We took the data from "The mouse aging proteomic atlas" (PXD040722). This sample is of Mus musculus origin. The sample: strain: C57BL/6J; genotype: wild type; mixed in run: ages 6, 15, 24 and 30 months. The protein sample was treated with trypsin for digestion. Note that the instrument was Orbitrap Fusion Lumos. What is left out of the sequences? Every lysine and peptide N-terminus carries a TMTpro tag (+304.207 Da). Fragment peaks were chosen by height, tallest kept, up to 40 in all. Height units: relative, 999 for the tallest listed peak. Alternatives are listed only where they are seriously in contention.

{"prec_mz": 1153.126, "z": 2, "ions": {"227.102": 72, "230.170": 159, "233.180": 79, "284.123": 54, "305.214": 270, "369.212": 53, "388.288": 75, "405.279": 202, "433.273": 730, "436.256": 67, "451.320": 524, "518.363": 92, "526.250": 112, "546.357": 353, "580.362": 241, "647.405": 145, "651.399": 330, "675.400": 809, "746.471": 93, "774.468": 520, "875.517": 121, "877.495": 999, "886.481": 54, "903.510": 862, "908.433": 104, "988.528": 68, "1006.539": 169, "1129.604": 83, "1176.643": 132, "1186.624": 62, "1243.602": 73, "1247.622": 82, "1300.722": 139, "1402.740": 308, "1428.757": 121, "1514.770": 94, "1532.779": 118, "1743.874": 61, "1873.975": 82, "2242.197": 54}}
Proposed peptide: QLEVEPEGLEPEAEK
P(correct): 99%
Mods: only the fixed ones
Explained intensity: 86%
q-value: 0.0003
Taxon: Mus musculus
Neutral mass: 2304.237 Da
Order not shown by the fragments: P6-E7, P11-E12
What each peak is:
int(EP) 227.10
int(PEG) 284.12
intact tag 305.21
a1 405.28
b1 433.27
y1 451.32
a2 518.36
int(PEGLE) 526.25
b2 546.36
y2 580.36
a3 647.41
y3 651.40
b3 675.40
a4 746.47
b4 774.47
a5 875.52
y5 877.50
b5-NH3 886.48
b5 903.51
y6-H2O 988.53
y6 1006.54
b7 1129.60
y8 1176.64
b8 1186.62
y10 1402.74
b10 1428.76